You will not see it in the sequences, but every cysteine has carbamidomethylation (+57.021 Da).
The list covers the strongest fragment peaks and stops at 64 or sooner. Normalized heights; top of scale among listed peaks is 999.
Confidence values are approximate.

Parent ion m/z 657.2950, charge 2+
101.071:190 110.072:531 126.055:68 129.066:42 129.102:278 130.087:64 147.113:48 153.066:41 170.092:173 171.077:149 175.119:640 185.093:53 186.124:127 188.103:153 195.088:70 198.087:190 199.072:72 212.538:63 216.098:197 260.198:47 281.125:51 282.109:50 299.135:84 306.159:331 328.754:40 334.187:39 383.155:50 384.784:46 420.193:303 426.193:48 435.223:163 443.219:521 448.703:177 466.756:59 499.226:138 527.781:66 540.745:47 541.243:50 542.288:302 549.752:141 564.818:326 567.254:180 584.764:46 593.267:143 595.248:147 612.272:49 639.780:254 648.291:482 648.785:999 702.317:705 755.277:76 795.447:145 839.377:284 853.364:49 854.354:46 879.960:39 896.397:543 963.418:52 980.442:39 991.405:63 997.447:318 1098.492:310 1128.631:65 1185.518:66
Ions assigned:
- 101.071: a1
- 110.072: H immonium
- 175.119: y1
- 188.103: a2
- 195.088: int(GH)
- 198.087: b2-18
- 199.072: b2-17
- 216.098: b2
- 299.135: b3-18
- 306.159: y2
- 420.193: y6^2
- 426.193: y3-17
- 443.219: y3
- 448.703: y7^2
- 499.226: y8^2
- 540.745: y9-18^2
- 541.243: y9-18^2+i
- 542.288: y4
- 549.752: y9^2
- 593.267: y10^2
- 595.248: b6-17
- 612.272: b6
- 648.291: precursor-18^2
- 648.785: precursor-17^2
- 702.317: y5
- 755.277: b7-17
- 839.377: y6
- 853.364: b8-18
- 854.354: b8-17
- 896.397: y7
- 991.405: b9-17
- 997.447: y8
- 1098.492: y9
- 1185.518: y10
Call: QSTTGHCVHMR, probability 99%
Elemental formula: C51H84N20O17S2; Error: -0.8 ppm; Matched intensity: 75%; Backbone bonds with an ion: 10 of 10; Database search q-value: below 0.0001

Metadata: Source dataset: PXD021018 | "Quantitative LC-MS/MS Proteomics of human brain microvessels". This sample is of Homo sapiens origin. Sample conditions: material: brain microvessels; extract: tryptic peptides (FASP). Cleaved with trypsin. Fragmentation was carried out by HCD, with Q Exactive HF as the instrument.